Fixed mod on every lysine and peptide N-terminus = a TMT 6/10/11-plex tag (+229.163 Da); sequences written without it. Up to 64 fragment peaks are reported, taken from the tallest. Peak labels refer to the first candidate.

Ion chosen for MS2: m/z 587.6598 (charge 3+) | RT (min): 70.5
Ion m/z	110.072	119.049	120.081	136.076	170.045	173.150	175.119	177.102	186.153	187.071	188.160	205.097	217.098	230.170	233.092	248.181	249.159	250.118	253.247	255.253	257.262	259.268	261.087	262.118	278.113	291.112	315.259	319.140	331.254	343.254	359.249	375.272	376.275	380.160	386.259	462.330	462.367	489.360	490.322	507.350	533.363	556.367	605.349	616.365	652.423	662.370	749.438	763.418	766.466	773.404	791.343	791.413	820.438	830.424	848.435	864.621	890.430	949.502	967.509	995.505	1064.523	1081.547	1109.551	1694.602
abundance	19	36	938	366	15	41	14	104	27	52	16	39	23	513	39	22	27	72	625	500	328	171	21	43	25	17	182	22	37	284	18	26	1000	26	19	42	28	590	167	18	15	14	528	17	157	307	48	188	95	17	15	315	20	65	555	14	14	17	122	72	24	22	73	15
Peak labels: 376.275 (y(1) +K), 489.360 (y(2) +I), 652.423 (y(3) +Y), 766.466 (y(4) +N), 343.254 (b(1) +I), 490.322 (b(2) +F), 605.349 (b(3) +D), 662.370 (b(4) +G), 791.413 (b(5) +E), 848.435 (b(6) +G), 995.505 (b(7) +F), 1109.551 (b(8) +N), 359.249 (y(1)-NH3), 749.438 (y(4)-NH3), 773.404 (b(5)-H2O), 830.424 (b(6)-H2O), 315.259 (a(1)), 462.330 (a(2)), 763.418 (a(5)), 820.438 (a(6)), 967.509 (a(7)), 1081.547 (a(8)), 177.102 (int. GF-CO), 187.071 (int. GE), 205.097 (int. GF), 250.118 (int. NY-CO), 262.118 (int. FN), 278.113 (int. NY), 319.140 (int. GFN), 120.081 (F immonium), 136.076 (Y immonium), 230.170 (tag ion)
Rank 1: IFDGEGFNYIK (99%)
Chemical formula: C78[13C]8H127N15[15N]2O22 | Intensity explained: 76% | Bonds covered: 10 of 10 | Species: Pisum sativum | Measured neutral mass: 1759.958 Da

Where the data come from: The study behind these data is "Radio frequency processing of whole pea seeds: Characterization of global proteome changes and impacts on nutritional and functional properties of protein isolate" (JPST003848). The sample comes from Lathyrus oleraceus subsp. oleraceus. Experimental condition: material: seed protein isolate. Cleavage enzyme: trypsin. MS/MS acquired on Q Exactive.